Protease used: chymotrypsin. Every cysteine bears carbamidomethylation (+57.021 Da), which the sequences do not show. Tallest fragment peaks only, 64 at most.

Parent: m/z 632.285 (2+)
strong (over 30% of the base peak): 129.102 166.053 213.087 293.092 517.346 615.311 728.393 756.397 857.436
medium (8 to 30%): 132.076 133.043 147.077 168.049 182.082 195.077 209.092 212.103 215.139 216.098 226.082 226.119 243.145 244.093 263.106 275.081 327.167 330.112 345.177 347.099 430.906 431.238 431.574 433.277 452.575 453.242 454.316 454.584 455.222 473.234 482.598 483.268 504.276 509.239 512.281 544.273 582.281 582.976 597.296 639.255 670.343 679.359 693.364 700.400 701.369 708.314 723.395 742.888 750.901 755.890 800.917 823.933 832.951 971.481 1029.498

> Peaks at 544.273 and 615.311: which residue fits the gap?
A residue mass of 71.037, that of alanine (A), matches the observed gap of 71.038.

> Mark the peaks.
293.092: y2
243.145: b2
473.234: b4
544.273: b5
615.311: b6
728.393: b7
857.436: b8
971.481: b9
275.081: y2-H2O
226.119: b2-NH3
327.167: b3-NH3
455.222: b4-H2O
597.296: b6-H2O
700.400: a7
133.043: immonium C(cam)

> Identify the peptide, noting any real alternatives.
1. KNTEAALENCN: almost certain

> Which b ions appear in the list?
b2, b4, b5, b6, b7, b8 and b9.

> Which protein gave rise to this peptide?
Nucleolar protein 56 (nol-56, Q21276), residues 57 to 67.